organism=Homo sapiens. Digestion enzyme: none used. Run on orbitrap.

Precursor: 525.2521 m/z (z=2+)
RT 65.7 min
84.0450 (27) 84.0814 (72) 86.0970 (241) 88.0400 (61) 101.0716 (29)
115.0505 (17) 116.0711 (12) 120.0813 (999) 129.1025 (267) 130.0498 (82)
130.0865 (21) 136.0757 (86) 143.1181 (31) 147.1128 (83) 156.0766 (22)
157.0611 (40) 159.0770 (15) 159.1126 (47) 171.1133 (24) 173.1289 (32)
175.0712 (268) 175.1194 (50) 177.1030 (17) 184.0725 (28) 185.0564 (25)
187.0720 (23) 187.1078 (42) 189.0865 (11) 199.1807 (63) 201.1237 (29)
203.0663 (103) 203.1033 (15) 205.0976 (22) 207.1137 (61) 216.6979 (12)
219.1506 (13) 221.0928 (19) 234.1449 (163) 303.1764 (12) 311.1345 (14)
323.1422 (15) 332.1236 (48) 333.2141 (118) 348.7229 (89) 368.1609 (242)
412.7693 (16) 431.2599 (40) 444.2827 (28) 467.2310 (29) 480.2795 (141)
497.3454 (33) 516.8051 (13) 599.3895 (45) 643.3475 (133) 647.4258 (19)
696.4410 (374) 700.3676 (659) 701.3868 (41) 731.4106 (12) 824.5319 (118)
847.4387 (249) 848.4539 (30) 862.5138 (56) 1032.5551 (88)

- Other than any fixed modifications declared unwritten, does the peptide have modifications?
  No.

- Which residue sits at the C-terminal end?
  K (lysine).

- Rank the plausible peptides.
  1. DSFGYFVSK, 99%

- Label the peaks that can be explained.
  84.0814,imm. K-17
88.0400,a1
120.0813,imm. F
129.1025,y1-18
130.0865,y1-17
136.0757,imm. Y
147.1128,y1
159.1126,int VS-28
175.0712,a2
177.1030,int FG-28
185.0564,b2-18
187.1078,int VS
203.0663,b2
205.0976,int FG
221.0928,int GY
234.1449,y2
332.1236,b3-18
333.2141,y3
368.1609,int FGY
467.2310,int GYFV
480.2795,y4
643.3475,y5
700.3676,y6
847.4387,y7

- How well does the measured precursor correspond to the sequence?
  m/z (calc) = 525.2506; error = +2.9 ppm.

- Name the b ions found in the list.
  b2.

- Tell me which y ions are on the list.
  y1, y2, y3, y4, y5, y6 and y7.